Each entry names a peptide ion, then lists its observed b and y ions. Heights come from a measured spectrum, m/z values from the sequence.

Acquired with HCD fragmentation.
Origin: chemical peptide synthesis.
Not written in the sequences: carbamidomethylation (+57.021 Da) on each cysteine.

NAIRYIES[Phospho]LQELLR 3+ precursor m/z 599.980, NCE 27
530.330|100% = y4
658.388|93% = y5
806.927|69% = y12++
401.287|26% = y3
731.420|26% = b6
186.087|25% = b2
750.385|21% = y11++
175.119|20% = y1
842.445|17% = y13++
288.203|14% = y2
329.698|13% = y5++
860.462|13% = b7
618.336|11% = b5

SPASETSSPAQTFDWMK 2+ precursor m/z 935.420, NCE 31
1123.524|100% = y9
256.129|93% = b3
185.092|74% = b2
660.284|43% = b7
827.376|37% = y6
1297.588|37% = y11
1398.636|37% = y12
579.260|35% = y4
464.233|34% = y3
1210.556|32% = y10
278.153|30% = y2
343.161|28% = b4
726.328|26% = y5
573.251|24% = b6
472.204|23% = b5
147.113|19% = y1
1614.710|16% = y14
747.316|15% = b8
955.434|11% = y7
1026.471|10% = y8
1527.678|8% = y13

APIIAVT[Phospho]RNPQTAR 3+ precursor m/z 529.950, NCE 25
653.835|100% = y11++
710.377|77% = y12++
597.293|68% = y10++
169.097|28% = b2
282.181|24% = b3
286.661|18% = y5++
572.315|15% = y5
395.265|14% = b4
758.903|12% = y13++
421.733|8% = y7++
466.302|8% = b5
561.774|8% = y9++
508.768|6% = b9++
1016.529|6% = b9
686.358|4% = y6
347.204|3% = y3
175.119|2% = y1
475.262|2% = y4
565.371|2% = b6
246.156|1% = y2

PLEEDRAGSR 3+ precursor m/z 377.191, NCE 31
516.757|100% = y9++
460.215|53% = y8++
175.119|19% = y1
273.659|16% = y5++
331.172|15% = y6++
395.694|14% = y7++
390.210|6% = y4
211.144|5% = b2
319.172|5% = y3
262.151|1% = y2
340.187|1% = b3